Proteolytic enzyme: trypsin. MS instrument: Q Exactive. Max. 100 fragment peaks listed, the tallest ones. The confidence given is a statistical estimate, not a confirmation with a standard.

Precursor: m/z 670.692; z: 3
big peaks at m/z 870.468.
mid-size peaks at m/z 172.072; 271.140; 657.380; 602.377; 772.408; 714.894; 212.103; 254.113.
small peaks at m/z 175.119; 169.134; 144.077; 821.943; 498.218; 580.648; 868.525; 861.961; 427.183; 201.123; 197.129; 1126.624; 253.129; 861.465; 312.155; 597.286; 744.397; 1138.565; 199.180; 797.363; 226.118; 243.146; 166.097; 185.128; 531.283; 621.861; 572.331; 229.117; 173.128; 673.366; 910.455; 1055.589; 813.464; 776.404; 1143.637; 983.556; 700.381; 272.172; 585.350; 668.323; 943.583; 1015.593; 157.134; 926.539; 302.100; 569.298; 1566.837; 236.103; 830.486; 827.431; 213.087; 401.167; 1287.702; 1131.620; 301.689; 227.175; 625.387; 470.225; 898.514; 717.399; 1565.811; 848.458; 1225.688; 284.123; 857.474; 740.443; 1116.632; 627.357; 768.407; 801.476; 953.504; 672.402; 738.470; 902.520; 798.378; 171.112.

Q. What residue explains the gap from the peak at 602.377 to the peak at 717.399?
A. Difference 115.022, in line with aspartate (D) (residue mass 115.027).

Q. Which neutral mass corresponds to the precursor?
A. Result 2009.054 Da; calc: (m/z − 1.00728) × 3.

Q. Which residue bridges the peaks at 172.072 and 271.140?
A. Gap: 99.068 | Match: valine (V) | Residue mass: 99.068

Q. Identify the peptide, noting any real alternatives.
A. NGVPVDDAVAEILDAVTRR - almost certain

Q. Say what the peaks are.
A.
144.077: a2
169.134: internal-VP-CO
171.112: internal-AV
172.072: b2
173.128: internal-VT-CO
175.119: y1
197.129: internal-VP
199.180: internal-IL-CO
201.123: internal-VT
227.175: internal-IL
229.117: internal-LD
243.146: a3
253.129: b3-H2O
254.113: b3-NH3
271.140: b3
301.689: y5(2+)
302.100: internal-DDA
312.155: internal-PVD
401.167: internal-VDDA
427.183: internal-PVDD
498.218: internal-PVDDA
572.331: y10(2+)
580.648: y16(3+)
585.350: y5-NH3
597.286: internal-PVDDAV
602.377: y5
621.861: y11(2+)
657.380: y12(2+)
700.381: y6-NH3
714.894: y13(2+)
717.399: y6
772.408: y14(2+)
813.464: y7-NH3
821.943: y15(2+)
830.486: y7
861.465: y16-H2O(2+)
861.961: y16-NH3(2+)
870.468: y16(2+)
926.539: y8-NH3
1055.589: y9-NH3
1126.624: y10-NH3
1143.637: y10
1225.688: y11-NH3
Likely interfering peptide: IALPDAAAGVDYLLHLTTR, 3+, precursor 670.71. Ions: b2 185.128, y5 627.357, y6 740.443, y9 1131.620, y11 1287.702